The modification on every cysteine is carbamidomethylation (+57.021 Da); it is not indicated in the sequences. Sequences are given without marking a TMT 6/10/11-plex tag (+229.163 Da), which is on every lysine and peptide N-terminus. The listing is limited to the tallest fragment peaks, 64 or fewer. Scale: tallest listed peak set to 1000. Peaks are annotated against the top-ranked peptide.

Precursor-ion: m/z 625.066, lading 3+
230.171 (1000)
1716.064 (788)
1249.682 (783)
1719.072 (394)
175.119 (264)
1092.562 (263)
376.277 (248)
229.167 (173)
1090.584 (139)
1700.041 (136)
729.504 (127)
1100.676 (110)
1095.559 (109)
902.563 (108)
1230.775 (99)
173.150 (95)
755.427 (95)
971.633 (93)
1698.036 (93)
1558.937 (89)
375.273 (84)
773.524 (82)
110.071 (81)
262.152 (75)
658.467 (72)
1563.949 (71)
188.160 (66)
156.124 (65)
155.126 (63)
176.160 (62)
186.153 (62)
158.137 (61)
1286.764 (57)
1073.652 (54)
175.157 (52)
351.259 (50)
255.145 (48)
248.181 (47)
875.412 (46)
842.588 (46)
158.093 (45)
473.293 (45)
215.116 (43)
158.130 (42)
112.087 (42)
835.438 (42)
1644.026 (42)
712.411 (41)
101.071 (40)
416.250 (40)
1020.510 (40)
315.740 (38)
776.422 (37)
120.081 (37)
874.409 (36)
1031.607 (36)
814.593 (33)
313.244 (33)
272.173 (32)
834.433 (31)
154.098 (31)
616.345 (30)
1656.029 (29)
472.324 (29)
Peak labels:
mz,ion
230.171,whole tag
175.119,y1
729.504,b3
1100.676,b6
902.563,y5
971.633,b5
773.524,y4
658.467,b2
1286.764,y9
842.588,b4
158.093,y1-NH3
112.087,imm(R-NH3)
101.071,imm(Q)
1031.607,y6
814.593,a4
Interpretation: KAAIEEIKQR
Match probability: 90%
Mods: only the fixed ones | Calculated mass: 1872.1765 Da | Share of listed intensity explained: 29% | Backbone bonds with an ion: 7 of 9 | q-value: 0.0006 | Protein match: Nucleolar protein 12 (NOL12, Q9UGY1) | Protein positions: 43-52 | Species: Homo sapiens | Precursor neutral mass: 1872.176 Da

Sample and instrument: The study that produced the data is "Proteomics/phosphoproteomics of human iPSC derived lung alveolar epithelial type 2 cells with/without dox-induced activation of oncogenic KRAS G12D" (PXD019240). Organism: Homo sapiens. Sample conditions: strain: iPSC line with NKX2-1 GFP and SFTPC tdTomato reporters; material: iPSC-derived alveolar epithelial type 2 cells; genotype: doxycycline-inducible KRAS G12D in AAVS1; extract: whole proteome; tmt mix: doxycycline vs vehicle. Enzyme used for proteolysis: trypsin. Spectrometer: Q Exactive HF-X. The peak lists were processed by MaxQuant, which moves fragments of known charge to their 1+ m/z.